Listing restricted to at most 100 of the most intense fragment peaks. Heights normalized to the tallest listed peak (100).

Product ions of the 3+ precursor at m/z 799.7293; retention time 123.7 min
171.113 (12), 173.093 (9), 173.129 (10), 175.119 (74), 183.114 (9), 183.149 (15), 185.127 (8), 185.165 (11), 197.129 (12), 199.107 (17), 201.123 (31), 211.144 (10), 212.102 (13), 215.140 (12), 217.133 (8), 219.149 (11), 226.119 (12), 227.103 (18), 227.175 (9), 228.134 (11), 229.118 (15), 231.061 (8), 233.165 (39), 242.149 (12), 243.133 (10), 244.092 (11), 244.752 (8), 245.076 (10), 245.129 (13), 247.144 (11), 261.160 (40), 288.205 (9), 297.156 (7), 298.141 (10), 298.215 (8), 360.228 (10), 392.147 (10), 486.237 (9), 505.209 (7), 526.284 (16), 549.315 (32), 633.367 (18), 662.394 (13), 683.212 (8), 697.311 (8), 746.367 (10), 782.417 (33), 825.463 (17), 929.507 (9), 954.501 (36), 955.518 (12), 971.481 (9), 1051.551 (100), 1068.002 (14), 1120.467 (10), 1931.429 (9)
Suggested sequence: DLIMDNC(+57.02)EELIPEYLNFIR
Chance of being right: 90%
Modifications: carbamidomethylation on C7 | Chemical formula: C106H165N25O34S2 | Monoisotopic mass: 2396.1392 Da | Explained intensity: 37% | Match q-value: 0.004 | Protein match: Putative heat shock protein HSP 90-alpha A4 (HSP90AA4P, Q58FG1) | Taxon: Homo sapiens
Identified fragments:
mz,ion
175.119,y1
201.123,a2
229.118,b2
288.205,y2
526.284,y8++
549.315,y4
662.394,y5
825.463,y6
954.501,y7
1051.551,y8

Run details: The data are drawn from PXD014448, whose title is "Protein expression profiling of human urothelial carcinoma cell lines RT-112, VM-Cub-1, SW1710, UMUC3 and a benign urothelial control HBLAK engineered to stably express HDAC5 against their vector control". Material from Homo sapiens was analysed. Sample conditions: strain: RT-112; material: cultured cells; genotype: empty vector control; health: urothelial carcinoma; medium: DMEM GlutaMAX with 10% fetal calf serum. Digestion: trypsin. For these measurements the instrument was Q Exactive and fragmentation was done by HCD.